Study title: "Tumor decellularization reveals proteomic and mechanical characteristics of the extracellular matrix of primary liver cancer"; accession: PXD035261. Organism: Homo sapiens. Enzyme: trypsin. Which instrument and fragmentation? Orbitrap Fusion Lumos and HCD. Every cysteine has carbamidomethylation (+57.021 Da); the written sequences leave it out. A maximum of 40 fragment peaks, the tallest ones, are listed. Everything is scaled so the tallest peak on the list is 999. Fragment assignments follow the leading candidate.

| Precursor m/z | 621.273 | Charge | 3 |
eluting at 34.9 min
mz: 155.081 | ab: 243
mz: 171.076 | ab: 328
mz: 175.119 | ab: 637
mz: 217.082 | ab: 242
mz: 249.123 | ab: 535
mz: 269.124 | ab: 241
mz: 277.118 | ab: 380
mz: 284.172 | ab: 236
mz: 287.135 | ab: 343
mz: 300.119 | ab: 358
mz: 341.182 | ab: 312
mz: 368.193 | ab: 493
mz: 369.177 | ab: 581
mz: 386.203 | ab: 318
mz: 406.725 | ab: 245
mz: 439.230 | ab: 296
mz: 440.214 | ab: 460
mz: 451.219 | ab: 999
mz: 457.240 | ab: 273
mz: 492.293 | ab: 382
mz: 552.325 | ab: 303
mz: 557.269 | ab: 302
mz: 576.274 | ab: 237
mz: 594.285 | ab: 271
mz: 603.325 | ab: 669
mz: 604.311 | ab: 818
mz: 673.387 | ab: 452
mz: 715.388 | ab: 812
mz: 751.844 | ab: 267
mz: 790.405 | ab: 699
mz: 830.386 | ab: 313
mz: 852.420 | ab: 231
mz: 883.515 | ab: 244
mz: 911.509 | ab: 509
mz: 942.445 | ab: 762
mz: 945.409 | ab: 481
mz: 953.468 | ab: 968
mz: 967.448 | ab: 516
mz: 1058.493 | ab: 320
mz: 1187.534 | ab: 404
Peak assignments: y2 +HK = 284.172, y5 +TGD = 557.269, y7 +CL = 830.386, y8 +D = 945.409, y9 +I = 1058.493, y10 +E = 1187.534, y13++ +SEV = 751.844
Possible identities:
1) GAACSEVEIDCLTGDHK, 90%
Modified residues: only the fixed ones
Molecular formula: C74H120N22O30S2
Matched intensity: 13%
Bond coverage: 7 of 16
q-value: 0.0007
Protein: Aldehyde oxidase (AOX1, Q06278)
Organism: Homo sapiens
Observed mass: 1860.797 Da
Specificity: one end was not made by the enzyme
Order not shown by the fragments: G1-C4, S5-V7, C11-L12, T13-D15, H16-K17